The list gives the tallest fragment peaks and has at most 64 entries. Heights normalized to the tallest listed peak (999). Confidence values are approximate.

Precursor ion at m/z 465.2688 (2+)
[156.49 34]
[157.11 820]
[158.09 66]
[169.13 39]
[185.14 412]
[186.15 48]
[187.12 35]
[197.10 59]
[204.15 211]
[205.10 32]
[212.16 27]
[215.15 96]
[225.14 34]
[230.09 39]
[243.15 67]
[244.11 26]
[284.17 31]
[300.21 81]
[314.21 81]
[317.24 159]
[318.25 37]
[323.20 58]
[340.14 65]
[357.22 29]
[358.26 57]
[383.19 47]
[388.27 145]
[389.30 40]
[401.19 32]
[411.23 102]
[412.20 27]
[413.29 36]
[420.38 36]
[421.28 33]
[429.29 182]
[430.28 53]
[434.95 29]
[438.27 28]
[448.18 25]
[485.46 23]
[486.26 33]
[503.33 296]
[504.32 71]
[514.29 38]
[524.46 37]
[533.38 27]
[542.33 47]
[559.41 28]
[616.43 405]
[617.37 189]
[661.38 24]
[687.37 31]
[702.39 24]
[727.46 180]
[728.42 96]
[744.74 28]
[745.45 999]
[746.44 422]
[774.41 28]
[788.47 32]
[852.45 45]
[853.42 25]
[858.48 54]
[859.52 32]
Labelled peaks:
ion	m/z
y2	204.15
y3	317.24
y4	388.27
y5	503.33
y6	616.43
y7	745.45
y8	858.48
b2	185.14
b3	314.21
b5	542.33
y3-NH3	300.21
y5-NH3	486.26
y7-H2O	727.46
a2	157.11
a5	514.29
y4 isotope	389.30
y5 isotope	504.32
y6 isotope	617.37
y7 isotope	746.44
y8 isotope	859.52
Sequence: ALEIDALGK
Match probability: 0.99
Chemical formula: C41H72N10O14
Calculated monoisotopic mass: 928.5229 Da
Bond coverage: 7 of 8
Measured neutral mass: 928.523 Da
Order not fixed by the main ion series: G8-K9

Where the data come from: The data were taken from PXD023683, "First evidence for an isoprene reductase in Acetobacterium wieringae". An anaerobic enrichment culture dominated by Acetobacterium wieringae (with a minor Comamonas sp.) was grown on H2/bicarbonate with or without isoprene to find proteins involved in isoprene reduction to methylbutene. Label-free comparative metaproteomics of replicate cultures from both conditions was combined with metagenome-assembled genomes. Recorded for this sample: organism: enrichment culture (Acetobacterium wieringae and Comamonas sp.); material: cells; medium: H2/bicarbonate minimal medium; treatment: no isoprene; time: 10 days. The protein sample was treated with trypsin for digestion. Note that the data were acquired on Orbitrap Fusion Lumos with HCD fragmentation. Fragment masses are of low resolution, good to about 0.5 m/z.